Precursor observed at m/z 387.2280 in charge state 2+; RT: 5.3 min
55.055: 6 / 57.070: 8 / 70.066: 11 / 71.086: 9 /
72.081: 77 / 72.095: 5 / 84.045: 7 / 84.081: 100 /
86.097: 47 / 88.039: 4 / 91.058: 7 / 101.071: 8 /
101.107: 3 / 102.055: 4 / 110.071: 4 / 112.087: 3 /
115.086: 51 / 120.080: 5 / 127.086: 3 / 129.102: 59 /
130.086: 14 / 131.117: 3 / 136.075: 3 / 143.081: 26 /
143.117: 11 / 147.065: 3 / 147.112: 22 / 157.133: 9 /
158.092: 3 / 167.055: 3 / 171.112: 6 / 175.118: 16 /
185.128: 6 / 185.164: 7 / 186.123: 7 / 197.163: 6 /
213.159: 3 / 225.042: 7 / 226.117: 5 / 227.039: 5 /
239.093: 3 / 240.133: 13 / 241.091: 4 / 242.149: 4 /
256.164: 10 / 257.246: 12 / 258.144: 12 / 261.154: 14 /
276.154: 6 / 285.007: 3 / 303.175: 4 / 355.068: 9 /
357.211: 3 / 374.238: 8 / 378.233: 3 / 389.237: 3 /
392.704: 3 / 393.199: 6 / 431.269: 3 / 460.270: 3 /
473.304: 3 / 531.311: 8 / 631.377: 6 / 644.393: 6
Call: AAGTVLNK, 99%
Modified residues: none
Calculated mass: 772.4443 Da
Precursor error: -3.7 ppm
Share of listed intensity explained: 62%
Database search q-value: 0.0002
Organism: Nitrospira moscoviensis
Precursor neutral mass: 772.441 Da
Order taken from the database: G3-T4
Assignments:
55.055: 6 [?] / 57.070: 8 [?] / 70.066: 11 [?] / 71.086: 9 [?] /
72.081: 77 [immonium V] / 72.095: 5 [?] / 84.045: 7 [?] / 84.081: 100 [immonium K-NH3] /
86.097: 47 [immonium L/I] / 88.039: 4 [?] / 91.058: 7 [?] / 101.071: 8 [?] /
101.107: 3 [immonium K] / 102.055: 4 [?] / 110.071: 4 [?] / 112.087: 3 [?] /
115.086: 51 [a2] / 120.080: 5 [?] / 127.086: 3 [?] / 129.102: 59 [y1-H2O] /
130.086: 14 [y1-NH3] / 131.117: 3 [?] / 136.075: 3 [?] / 143.081: 26 [b2] /
143.117: 11 [?] / 147.065: 3 [?] / 147.112: 22 [y1] / 157.133: 9 [?] /
158.092: 3 [?] / 167.055: 3 [?] / 171.112: 6 [?] / 175.118: 16 [?] /
185.128: 6 [?] / 185.164: 7 [?] / 186.123: 7 [?] / 197.163: 6 [?] /
213.159: 3 [?] / 225.042: 7 [?] / 226.117: 5 [?] / 227.039: 5 [?] /
239.093: 3 [?] / 240.133: 13 [internal GTV-H2O] / 241.091: 4 [?] / 242.149: 4 [?] /
256.164: 10 [?] / 257.246: 12 [?] / 258.144: 12 [internal GTV] / 261.154: 14 [y2] /
276.154: 6 [?] / 285.007: 3 [?] / 303.175: 4 [?] / 355.068: 9 [?] /
357.211: 3 [y3-NH3] / 374.238: 8 [y3] / 378.233: 3 [?] / 389.237: 3 [?] /
392.704: 3 [?] / 393.199: 6 [?] / 431.269: 3 [?] / 460.270: 3 [?] /
473.304: 3 [y4] / 531.311: 8 [?] / 631.377: 6 [y6] / 644.393: 6 [?]

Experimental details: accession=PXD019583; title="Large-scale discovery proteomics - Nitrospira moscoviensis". The sample analysed here came from Nitrospira moscoviensis. Sample conditions: run type: fraction series; strain: M-1; genome: NZ_CP011801.1; material: cells; medium: NOB mineral salts medium with nitrite; setting: membrane bioreactor, steady state; extract: soluble protein fraction, high pH reversed-phase fractionated; fraction: high pH fraction 2. The protein sample was treated with trypsin for digestion. MS instrument: Q Exactive.